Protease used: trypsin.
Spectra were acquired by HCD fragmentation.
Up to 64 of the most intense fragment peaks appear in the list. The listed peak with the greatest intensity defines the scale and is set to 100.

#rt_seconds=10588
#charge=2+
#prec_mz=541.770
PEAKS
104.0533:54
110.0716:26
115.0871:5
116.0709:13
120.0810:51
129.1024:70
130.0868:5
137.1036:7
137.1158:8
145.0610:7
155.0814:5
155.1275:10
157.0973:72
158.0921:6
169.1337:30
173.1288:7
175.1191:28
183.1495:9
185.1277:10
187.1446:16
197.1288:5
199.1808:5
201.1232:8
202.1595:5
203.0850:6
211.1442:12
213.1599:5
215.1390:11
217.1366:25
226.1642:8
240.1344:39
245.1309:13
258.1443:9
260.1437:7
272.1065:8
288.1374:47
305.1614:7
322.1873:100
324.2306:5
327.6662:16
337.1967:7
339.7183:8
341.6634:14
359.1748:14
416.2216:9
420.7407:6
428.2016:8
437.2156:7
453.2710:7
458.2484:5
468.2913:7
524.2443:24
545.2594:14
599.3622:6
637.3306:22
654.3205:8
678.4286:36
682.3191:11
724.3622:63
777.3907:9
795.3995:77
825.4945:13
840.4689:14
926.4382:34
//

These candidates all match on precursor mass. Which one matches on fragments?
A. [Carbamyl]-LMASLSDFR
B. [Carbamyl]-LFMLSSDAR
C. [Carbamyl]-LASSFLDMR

Candidate A: [Carbamyl]-LMASLSDFR.

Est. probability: 99%
Peak assignments:
  104.0533 imm(M)
  120.0810 imm(F)
  129.1024 a1
  157.0973 b1
  158.0921 y1-NH3
  173.1288 internal-SL-CO
  175.1191 y1
  201.1232 internal-SL
  203.0850 internal-MA
  260.1437 a2
  288.1374 b2
  305.1614 y2-NH3
  322.1873 y2
  359.1748 b3
  437.2156 y3
  524.2443 y4
  637.3306 y5
  724.3622 y6
  777.3907 y7-H2O
  795.3995 y7
  926.4382 y8